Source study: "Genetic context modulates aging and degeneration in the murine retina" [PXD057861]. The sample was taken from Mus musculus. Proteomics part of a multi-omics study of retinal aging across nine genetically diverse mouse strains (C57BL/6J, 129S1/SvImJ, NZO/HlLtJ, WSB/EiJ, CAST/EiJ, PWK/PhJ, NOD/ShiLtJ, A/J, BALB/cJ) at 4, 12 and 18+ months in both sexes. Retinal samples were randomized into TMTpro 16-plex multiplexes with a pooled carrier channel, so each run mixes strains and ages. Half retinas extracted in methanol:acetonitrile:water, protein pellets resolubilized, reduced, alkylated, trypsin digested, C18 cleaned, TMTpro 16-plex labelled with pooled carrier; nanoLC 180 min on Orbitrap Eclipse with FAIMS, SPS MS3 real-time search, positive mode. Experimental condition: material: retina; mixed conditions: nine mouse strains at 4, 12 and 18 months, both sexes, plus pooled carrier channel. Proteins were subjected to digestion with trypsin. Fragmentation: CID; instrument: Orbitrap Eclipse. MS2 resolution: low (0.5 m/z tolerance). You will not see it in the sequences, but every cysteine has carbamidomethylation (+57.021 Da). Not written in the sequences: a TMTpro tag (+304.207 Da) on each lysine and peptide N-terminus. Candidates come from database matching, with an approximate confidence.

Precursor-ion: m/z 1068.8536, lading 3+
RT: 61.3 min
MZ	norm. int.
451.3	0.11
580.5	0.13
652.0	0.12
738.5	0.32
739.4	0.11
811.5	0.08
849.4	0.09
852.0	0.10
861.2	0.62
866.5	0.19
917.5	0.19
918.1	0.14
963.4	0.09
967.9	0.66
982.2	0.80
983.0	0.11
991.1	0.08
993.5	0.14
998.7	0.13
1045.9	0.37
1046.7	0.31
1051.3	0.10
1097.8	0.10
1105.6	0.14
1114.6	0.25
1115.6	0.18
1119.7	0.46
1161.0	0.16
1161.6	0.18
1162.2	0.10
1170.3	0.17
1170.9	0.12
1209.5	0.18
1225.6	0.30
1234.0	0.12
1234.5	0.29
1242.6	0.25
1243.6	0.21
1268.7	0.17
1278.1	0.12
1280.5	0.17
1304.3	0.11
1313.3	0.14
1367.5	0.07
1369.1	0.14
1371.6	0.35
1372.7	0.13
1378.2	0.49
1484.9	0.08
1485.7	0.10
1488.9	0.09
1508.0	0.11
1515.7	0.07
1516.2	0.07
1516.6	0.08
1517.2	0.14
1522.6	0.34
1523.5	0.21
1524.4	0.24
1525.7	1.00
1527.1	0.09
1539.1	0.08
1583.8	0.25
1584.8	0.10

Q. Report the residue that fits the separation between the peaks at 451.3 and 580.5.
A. That is a gap of 129.2, so it matches glutamate (E) (residue mass 129.0).

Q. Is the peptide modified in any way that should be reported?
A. No, nothing to report.

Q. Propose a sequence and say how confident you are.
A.
  SQSEEQSEASSEHLEQFTQSAEK (prob. 99%)

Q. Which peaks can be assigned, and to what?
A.
y1 451.3
y2 580.5
y4 738.5
y4+i 739.4
y11^2 811.5
y5-NH3 849.4
b13-H2O^2 852.0
b13^2 861.2
y5 866.5
b14^2 917.5
y14^2 963.4
y6 967.9
b15^2 982.2
b6 993.5
y15^2 998.7
b16^2 1045.9
y7 1114.6
y7+i 1115.6
b17^2 1119.7
b18-H2O^2 1161.0
b18^2 1170.3
y18^2 1170.9
b8 1209.5
b19^2 1234.0
y8 1242.6
y8+i 1243.6
b20-H2O^2 1268.7
b9 1280.5
b21^2 1313.3
b10 1367.5
y9 1371.6
y9+i 1372.7
y10 1484.9
b12 1583.8
b12+i 1584.8

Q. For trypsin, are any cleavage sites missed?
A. None were missed.

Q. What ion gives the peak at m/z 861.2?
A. mz=861.2; ion=b13^2; description=the first 13 residues (SQSEEQSEASSEH), charge 2+